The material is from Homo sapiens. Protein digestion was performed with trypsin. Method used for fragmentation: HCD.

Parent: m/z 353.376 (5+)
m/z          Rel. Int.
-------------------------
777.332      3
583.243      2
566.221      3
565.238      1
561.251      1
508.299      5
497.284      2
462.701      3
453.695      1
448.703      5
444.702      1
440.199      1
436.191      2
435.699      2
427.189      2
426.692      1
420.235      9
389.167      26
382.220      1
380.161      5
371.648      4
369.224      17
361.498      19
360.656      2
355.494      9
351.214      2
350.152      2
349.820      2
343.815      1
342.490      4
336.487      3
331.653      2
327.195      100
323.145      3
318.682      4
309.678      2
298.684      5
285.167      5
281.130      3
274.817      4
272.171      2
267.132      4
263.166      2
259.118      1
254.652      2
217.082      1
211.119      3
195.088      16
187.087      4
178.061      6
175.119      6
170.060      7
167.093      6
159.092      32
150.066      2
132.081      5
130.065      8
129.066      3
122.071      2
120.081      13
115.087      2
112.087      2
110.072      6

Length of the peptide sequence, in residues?
It contains 15 residues.

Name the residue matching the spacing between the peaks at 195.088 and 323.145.
The observed gap, 128.057, agrees with the residue mass of glutamine (Q), 128.059.

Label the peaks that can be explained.
175.119 y1 +R, 272.171 y2 +P, 369.224 y3 +P, 263.166 y4++ +R, 298.684 y5++ +A, 327.195 y6++ +G, 420.235 y7++ +W, 195.088 b2 +GH, 323.145 b3 +Q, 561.251 b5 +TH, 281.130 b5++, 331.653 b6++ +T, 777.332 b7 +D, 389.167 b7++, 462.701 b8++ +F, 351.214 y3-H2O, 508.299 y4-NH3, 254.652 y4-NH3++, 318.682 y6-NH3++, 380.161 b7-H2O++, 453.695 b8-H2O++, 167.093 a2, 129.066 internal GA, 217.082 internal TD, 285.167 internal GAR, 382.220 internal GARP, 110.072 imm H, 112.087 imm R-NH3, 120.081 imm F, 159.092 imm W

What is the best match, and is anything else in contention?
GHQTHTDFWGARPPR
Match confidence: confident, 99%
Alternatives: none close

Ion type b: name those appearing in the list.
b2, b3, b5, b6, b7 and b8.